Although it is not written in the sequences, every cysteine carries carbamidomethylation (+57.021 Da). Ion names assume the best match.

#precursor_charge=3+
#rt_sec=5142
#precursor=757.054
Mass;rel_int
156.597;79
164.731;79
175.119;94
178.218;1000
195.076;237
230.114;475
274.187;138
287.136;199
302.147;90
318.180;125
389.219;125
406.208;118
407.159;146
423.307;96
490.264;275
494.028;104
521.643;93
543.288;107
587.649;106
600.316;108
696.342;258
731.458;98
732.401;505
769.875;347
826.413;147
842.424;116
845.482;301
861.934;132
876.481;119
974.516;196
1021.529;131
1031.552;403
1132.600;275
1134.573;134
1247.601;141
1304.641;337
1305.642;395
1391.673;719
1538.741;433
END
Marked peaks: 175.119: y1 +R | 274.187: y2 +V | 490.264: y4 +SE | 732.401: y5 +K[GG] | 845.482: y6 +I | 974.516: y7 +E | 1031.552: y8 +G | 1132.600: y9 +T | 1247.601: y10 +D | 1304.641: y11 +G | 1391.673: y12 +S | 696.342: y12²⁺ | 1538.741: y13 +F | 769.875: y13²⁺ | 826.413: y14²⁺ +L | 861.934: y15²⁺ +A | 230.114: b2 +TQ | 287.136: b3 +G | 600.316: b6-H2O | 318.180: GFL internal | 389.219: GFLA internal | 1305.642: y11 iso1
Sequence: TQGFLALFSGDTGEIK[GG]SEVR (almost certain, 99%)
Chemical formula: C99H157N27O34
Calculated mass: 2268.1386 Da
Share of listed intensity explained: 68%
Cleavages seen: 16 of 19
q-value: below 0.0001
Source protein: RuvB-like 2 (RUVBL2, Q9Y230)
Species: Homo sapiens
Precursor neutral mass: 2268.140 Da
Order taken from the database: T1-Q2, F4-L5, S17-E18

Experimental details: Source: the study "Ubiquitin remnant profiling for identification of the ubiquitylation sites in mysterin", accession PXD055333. The sample is from Homo sapiens. The sample: strain: HEK293T; material: cells; genotype: mysterin wild type overexpression; extract: K-ε-GG ubiquitin remnant peptide enrichment. For digestion, trypsin was used. Instrument = Orbitrap Fusion Lumos; fragmentation = HCD.